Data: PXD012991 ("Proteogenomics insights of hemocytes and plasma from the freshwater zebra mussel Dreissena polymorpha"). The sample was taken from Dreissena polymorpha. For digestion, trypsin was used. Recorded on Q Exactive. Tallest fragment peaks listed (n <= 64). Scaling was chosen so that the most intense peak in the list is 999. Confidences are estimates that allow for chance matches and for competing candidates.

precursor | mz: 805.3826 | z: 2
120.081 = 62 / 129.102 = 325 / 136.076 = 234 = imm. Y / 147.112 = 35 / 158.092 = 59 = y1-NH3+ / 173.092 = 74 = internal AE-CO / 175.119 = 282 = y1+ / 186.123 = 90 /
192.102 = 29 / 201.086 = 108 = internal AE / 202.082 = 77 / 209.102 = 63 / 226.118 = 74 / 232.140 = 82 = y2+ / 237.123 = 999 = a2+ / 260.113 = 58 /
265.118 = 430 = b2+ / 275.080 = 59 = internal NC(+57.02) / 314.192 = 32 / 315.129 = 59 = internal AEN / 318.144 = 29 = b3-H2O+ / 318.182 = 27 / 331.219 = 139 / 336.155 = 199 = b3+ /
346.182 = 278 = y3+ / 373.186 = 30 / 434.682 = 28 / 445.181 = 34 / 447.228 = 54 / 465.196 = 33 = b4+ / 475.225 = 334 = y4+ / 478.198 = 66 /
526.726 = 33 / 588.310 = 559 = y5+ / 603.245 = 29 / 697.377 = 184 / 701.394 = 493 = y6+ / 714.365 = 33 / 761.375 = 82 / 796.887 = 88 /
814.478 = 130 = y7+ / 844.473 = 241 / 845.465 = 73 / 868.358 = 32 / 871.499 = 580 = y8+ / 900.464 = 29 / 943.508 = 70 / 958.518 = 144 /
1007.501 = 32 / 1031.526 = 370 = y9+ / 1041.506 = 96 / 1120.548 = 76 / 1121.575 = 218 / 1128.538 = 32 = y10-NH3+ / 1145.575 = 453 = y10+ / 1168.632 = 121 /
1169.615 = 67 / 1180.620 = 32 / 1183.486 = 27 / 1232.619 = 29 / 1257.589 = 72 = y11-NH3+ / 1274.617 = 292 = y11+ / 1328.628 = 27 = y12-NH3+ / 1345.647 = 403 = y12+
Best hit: TYAENC(+57.02)GLIIENGR (almost certain, 99%)
Formula: C67H108N20O24S
Calculated monoisotopic mass: 1608.7566 Da
Precursor error: -3.7 ppm
Intensity explained: 69%
Protein: Uncharacterized protein (DPMN_037781, A0A9D4ME16)
Observed mass: 1608.751 Da
Order not shown by the fragments: T1-Y2